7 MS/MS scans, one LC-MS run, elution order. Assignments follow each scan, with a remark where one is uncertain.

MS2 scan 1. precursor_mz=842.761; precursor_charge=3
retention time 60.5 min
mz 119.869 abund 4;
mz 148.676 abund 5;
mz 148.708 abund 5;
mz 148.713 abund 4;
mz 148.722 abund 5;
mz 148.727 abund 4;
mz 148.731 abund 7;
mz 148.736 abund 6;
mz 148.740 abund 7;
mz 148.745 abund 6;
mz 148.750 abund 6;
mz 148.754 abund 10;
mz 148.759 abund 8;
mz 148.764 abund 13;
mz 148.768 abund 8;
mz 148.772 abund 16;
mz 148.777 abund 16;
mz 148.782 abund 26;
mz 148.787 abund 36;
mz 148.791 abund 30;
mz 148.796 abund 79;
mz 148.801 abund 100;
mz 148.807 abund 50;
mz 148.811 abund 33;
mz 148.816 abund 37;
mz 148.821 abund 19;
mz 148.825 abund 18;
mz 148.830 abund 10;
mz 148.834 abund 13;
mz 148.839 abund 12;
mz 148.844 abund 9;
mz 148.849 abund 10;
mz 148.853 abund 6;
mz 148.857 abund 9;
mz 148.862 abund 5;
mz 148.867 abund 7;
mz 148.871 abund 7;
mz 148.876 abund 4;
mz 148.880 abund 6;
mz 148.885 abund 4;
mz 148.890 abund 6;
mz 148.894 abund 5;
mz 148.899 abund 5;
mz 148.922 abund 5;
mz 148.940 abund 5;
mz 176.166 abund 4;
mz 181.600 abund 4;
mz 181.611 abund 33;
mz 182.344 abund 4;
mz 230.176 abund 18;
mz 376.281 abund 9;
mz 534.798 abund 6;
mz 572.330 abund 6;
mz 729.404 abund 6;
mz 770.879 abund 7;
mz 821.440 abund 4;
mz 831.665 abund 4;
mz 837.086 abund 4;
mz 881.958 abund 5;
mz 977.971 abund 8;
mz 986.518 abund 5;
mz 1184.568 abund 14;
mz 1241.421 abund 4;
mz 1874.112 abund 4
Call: no reliable match

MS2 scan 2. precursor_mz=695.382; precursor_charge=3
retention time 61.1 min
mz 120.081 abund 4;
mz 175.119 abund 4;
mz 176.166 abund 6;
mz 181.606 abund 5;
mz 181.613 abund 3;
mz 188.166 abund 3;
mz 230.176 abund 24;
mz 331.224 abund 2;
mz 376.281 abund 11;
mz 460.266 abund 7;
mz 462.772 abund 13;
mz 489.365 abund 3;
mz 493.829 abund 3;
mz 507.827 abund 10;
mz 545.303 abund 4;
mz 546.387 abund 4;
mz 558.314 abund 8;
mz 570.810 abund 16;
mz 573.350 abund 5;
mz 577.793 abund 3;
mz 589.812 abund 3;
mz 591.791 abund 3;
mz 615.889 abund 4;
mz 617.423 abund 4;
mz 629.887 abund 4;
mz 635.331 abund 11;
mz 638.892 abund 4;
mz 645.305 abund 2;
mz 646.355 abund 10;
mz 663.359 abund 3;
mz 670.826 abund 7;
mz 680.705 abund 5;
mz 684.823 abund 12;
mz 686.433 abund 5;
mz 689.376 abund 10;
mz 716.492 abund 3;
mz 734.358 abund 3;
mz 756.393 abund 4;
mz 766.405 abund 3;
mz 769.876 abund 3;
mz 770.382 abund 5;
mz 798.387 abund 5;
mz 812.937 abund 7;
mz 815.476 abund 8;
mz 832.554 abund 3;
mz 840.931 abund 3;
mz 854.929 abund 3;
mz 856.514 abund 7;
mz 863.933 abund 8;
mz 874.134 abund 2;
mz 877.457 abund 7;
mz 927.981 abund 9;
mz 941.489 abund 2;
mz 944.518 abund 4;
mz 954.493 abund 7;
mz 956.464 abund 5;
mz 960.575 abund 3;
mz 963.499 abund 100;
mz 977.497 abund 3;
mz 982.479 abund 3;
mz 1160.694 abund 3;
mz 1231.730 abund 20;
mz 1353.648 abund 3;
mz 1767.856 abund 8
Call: (tmt)-TEIIEESEGEVAGIK(tmt) with a sodium ion in place of a proton (+21.982 Da); the site is not settled
Probability: 90%
Peak labels:
376.281: y1+
489.365: y2+
546.387: y3+
617.423: y4+
716.492: y5+
462.772: y7++
570.810: y9++
635.331: y10++
756.393: y12++
812.937: y13++
877.457: y14++
331.224: b1+
460.266: b2+
573.350: b3+
686.433: b4+
815.476: b5+
944.518: b6+
689.376: p-H2O+++

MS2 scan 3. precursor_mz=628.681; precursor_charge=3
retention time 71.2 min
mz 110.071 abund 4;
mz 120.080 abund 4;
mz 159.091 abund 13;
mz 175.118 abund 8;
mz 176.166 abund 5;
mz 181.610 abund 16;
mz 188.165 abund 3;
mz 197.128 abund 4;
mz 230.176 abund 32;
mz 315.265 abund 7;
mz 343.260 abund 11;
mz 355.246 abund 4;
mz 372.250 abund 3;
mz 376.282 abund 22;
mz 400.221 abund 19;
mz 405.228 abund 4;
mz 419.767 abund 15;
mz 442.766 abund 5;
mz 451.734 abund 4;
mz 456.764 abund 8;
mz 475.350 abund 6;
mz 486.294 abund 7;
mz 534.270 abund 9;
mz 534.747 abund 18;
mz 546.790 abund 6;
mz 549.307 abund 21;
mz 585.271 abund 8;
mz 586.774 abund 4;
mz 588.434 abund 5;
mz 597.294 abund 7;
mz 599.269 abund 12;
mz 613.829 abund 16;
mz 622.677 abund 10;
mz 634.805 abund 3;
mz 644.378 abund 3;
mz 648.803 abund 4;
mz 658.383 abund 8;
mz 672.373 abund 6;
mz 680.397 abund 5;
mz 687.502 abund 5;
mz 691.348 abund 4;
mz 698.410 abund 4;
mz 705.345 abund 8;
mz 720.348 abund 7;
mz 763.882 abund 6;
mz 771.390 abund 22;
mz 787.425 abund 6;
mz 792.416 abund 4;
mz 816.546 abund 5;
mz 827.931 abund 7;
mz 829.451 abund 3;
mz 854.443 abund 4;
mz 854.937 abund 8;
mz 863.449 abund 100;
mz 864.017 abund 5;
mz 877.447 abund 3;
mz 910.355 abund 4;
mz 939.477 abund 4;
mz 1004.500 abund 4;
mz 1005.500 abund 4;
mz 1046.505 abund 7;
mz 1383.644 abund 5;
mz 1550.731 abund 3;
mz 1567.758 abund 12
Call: (tmt)-IWEEGSDEVLVK(tmt), carrying a sodium ion in place of a proton (+21.982 Da) at an undetermined site
Probability: 90%
Peak labels:
376.282: y1+
475.350: y2+
588.434: y3+
687.502: y4+
816.546: y5+
549.307: y8++
613.829: y9++
771.390: y11++
343.260: b1+
658.383: b3+
787.425: b4+
315.265: a1+
622.677: p-H2O+++
159.091: Imm-W

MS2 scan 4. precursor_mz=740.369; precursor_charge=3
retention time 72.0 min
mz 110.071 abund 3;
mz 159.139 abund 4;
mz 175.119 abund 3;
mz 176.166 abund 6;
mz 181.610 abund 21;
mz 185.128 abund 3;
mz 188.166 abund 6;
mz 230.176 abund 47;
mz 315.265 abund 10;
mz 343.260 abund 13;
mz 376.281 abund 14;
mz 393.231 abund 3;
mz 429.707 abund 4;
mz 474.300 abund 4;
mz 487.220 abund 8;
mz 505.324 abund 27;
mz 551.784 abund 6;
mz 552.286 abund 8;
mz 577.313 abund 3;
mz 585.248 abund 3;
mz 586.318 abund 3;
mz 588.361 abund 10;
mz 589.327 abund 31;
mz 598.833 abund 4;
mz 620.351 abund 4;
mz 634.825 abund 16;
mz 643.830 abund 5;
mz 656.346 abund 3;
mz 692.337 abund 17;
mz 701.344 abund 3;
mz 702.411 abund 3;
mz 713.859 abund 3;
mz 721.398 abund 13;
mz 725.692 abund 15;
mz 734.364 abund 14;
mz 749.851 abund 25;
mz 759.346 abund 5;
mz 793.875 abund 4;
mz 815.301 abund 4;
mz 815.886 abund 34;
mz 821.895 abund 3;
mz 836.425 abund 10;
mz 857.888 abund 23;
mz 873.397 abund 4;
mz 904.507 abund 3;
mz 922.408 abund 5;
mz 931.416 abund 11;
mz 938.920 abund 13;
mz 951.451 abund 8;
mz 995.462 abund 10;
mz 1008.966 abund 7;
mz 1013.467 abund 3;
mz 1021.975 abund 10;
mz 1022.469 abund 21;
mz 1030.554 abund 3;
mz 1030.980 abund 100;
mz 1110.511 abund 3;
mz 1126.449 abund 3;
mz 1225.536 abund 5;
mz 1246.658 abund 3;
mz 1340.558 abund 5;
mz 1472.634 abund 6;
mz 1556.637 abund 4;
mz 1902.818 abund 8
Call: (tmt)-LMDLTTLNDDDTDEK(tmt) + a sodium ion in place of a proton (+21.982 Da) (site open)
Probability: 90%
Peak labels:
376.281: y1+
505.324: y2+
620.351: y3+
721.398: y4+
836.425: y5+
487.220: y6++
759.346: y11++
815.886: y12++
873.397: y13++
938.920: y14++
343.260: b1+
474.300: b2+
589.327: b3+
702.411: b4+
904.507: b6+
1246.658: b9+
315.265: a1+
734.364: p-H2O+++

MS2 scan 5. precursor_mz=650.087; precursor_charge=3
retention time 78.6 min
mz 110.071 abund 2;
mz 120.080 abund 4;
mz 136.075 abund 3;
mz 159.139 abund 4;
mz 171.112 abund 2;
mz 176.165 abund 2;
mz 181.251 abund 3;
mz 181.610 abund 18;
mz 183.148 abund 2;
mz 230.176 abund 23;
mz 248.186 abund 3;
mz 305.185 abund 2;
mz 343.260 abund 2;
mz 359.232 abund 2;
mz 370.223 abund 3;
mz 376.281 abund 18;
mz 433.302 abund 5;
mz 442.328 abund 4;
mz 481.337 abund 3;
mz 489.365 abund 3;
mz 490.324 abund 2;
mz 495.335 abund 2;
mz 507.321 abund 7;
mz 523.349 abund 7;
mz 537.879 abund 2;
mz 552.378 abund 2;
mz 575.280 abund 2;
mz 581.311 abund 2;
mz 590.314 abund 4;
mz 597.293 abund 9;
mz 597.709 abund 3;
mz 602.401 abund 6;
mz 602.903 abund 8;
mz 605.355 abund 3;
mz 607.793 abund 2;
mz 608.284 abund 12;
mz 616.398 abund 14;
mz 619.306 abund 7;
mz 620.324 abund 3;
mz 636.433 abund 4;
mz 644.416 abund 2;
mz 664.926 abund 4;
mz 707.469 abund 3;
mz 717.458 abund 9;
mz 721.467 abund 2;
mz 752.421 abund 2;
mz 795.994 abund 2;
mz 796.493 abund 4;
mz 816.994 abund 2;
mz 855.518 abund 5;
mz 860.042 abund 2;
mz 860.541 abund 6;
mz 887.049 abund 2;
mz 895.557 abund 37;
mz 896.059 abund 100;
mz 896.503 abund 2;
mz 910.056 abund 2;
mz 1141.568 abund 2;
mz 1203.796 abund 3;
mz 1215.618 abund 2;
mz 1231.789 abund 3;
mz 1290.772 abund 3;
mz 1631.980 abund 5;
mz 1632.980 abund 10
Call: (tmt)-AK(tmt)PVLLEPIMK(tmt) + a sodium ion in place of a proton (+21.982 Da) (site open)
Probability: 40%
Peak labels:
376.281: y1+
507.321: y2+
717.458: y4+
359.232: y4++
1290.772: y9+
1231.789: b7+
616.398: b7++
664.926: b8++
721.467: b9++
1203.796: a7+
644.416: p-NH3+++

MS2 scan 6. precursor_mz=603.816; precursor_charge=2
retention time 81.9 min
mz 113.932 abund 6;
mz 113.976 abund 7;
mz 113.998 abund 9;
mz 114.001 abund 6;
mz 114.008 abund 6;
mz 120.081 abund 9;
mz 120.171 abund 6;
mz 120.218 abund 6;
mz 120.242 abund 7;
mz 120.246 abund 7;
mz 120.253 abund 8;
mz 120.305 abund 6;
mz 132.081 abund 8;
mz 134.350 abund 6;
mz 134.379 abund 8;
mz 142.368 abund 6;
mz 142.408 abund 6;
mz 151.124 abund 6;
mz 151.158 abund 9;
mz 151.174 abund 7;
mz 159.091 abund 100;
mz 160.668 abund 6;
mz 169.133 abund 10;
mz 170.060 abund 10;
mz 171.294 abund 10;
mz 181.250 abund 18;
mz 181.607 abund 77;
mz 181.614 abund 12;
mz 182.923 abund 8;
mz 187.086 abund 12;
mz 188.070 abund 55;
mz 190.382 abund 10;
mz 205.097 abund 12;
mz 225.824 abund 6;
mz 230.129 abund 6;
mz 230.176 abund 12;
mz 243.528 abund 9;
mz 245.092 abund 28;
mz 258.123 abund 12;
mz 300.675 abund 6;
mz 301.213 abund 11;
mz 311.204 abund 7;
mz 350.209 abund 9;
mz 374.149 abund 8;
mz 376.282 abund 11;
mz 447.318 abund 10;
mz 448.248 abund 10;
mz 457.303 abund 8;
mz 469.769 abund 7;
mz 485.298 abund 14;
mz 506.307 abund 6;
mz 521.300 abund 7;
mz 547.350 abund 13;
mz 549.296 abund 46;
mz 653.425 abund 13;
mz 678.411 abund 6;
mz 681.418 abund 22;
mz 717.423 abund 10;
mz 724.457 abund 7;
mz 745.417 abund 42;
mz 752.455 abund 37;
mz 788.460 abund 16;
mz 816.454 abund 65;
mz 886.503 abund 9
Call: (tmt)-AM(ox)TPVAWW
Probability: 98%
Explained intensity: 42%
Cleavages seen: 6 of 7
Peak labels:
205.097: y1+
301.213: b1+
448.248: b2+
549.296: b3+
745.417: b5+
816.454: b6+
187.086: y1-H2O+
485.298: b3-CH4SO+
681.418: b5-CH4SO+
752.455: b6-CH4SO+
521.300: a3+
717.423: a5+
788.460: a6+
159.091: Imm-W

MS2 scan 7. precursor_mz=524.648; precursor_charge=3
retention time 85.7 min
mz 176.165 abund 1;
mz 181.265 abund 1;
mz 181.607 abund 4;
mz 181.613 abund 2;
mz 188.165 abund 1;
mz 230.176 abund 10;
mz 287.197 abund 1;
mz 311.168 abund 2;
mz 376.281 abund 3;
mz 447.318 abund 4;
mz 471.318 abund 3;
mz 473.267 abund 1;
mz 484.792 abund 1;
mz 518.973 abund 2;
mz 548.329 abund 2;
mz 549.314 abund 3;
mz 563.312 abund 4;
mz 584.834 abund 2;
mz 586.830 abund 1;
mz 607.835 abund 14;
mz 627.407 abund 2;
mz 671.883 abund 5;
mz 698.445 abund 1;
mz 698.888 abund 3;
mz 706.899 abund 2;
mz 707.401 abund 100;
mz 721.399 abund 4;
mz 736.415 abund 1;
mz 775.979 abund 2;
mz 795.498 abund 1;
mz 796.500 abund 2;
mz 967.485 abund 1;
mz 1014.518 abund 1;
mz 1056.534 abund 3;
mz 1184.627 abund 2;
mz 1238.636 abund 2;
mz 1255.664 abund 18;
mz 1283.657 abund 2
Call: (tmt)-GILNALYEAK(tmt), carrying a sodium ion in place of a proton (+21.982 Da) at an undetermined site
Probability: 40%
Peak labels:
376.281: y1+
447.318: y2+
473.267: y6++
586.830: y8++
287.197: b1+
627.407: b4+
698.445: b5+
518.973: p-NH3+++

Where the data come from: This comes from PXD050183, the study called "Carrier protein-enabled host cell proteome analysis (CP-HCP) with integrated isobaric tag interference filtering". Sample organism: Escherichia coli. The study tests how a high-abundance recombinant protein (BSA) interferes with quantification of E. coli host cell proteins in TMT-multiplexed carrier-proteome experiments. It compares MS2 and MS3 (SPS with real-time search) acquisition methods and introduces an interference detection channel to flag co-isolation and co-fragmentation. Sample conditions: strain: DH5-alpha; material: cell lysate digest; medium: LB broth. The digest was prepared with trypsin. Fragmentation: HCD; instrument: Orbitrap Fusion.